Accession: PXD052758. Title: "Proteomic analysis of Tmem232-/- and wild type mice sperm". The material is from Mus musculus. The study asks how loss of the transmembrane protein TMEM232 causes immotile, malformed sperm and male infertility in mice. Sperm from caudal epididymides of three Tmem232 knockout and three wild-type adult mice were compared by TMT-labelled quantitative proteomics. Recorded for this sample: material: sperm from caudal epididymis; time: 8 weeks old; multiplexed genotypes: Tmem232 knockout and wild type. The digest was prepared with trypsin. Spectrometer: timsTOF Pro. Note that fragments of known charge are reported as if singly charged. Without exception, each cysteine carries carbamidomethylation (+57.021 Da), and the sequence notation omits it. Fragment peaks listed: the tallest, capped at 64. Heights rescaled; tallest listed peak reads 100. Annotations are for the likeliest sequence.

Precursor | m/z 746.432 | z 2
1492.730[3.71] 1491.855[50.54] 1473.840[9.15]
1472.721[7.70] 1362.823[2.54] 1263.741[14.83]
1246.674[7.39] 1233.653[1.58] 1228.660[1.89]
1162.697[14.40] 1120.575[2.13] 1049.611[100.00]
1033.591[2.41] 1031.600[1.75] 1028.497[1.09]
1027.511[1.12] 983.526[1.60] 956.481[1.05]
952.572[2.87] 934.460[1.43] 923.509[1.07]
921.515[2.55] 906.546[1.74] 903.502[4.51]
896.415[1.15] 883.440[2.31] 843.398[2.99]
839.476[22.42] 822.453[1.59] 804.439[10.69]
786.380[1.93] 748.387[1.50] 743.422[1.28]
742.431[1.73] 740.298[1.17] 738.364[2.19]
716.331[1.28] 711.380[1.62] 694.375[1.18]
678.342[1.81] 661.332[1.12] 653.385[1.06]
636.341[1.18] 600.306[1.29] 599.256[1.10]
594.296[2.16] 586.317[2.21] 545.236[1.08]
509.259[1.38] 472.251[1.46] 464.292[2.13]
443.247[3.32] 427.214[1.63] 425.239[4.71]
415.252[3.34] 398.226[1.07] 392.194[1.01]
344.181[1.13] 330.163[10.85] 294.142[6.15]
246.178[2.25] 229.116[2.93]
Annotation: 229.116 b2, 246.178 y2, 330.163 b3, 344.181 y3-NH3, 415.252 a4, 425.239 b4-H2O, 443.247 b4, 586.317 y5, 594.296 internal PRPQD, 653.385 b6, 742.431 y6, 822.453 y7-NH3, 839.476 y7, 906.546 b8, 952.572 y8, 1031.600 y9-H2O, 1049.611 y9, 1162.697 y10, 1228.660 b11-H2O, 1246.674 b11, 1263.741 y11, 1362.823 y12, 1491.855 prec
Possible identities:
1. EVTLPLPRPQDVK, almost certain, 99%
PTMs: none | Theoretical neutral mass: 1490.8457 Da | Matched intensity: 74% | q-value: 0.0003 | Protein: Collagen alpha-1(XII) chain (Col12a1, Q60847) | Taxon: Mus musculus | Order not fixed by the main ion series: P9-D11, V12-K13